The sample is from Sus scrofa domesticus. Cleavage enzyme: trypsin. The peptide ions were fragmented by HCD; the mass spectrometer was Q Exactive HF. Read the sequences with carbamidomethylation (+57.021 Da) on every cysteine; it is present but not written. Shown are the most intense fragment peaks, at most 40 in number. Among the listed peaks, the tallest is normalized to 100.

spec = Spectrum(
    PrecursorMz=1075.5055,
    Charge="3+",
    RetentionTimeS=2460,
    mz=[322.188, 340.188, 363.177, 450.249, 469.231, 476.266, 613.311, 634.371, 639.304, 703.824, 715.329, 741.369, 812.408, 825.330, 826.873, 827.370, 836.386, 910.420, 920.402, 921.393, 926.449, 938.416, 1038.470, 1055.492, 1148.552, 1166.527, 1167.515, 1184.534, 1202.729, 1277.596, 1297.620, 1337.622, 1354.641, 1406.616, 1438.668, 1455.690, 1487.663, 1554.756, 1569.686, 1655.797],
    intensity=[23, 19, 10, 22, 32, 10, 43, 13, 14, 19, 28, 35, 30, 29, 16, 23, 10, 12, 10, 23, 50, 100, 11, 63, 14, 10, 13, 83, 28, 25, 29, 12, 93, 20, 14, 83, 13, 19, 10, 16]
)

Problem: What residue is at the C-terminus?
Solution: That is arginine (R).

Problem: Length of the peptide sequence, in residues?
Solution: 27 residues in total.

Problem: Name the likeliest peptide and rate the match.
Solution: CNTSPHQIPLEEYTVTGLEENAQYQFR [99%]

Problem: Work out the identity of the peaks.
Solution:
y2	322.188
y3	450.249
y4	613.311
y5	741.369
y6	812.408
y7	926.449
y8	1055.492
y9	1184.534
y10	1297.620
y11	1354.641
y12	1455.690
y13	1554.756
y14	1655.797
b7	825.330
b8	938.416
b10	1148.552
b11	1277.596
b11 2+	639.304
b12 2+	703.824
y8-NH3	1038.470
y9-H2O	1166.527
y9-NH3	1167.515
y11-NH3	1337.622
y12-NH3	1438.668
b8-H2O	920.402
b8-NH3	921.393
b14-H2O 2+	826.873
b14-NH3 2+	827.370
a8	910.420
PLE internal	340.188
PHQ internal	363.177
PLEE internal	469.231

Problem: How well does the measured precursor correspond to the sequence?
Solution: Since the calculated m/z is 1075.5033, the error works out to +2.1 ppm.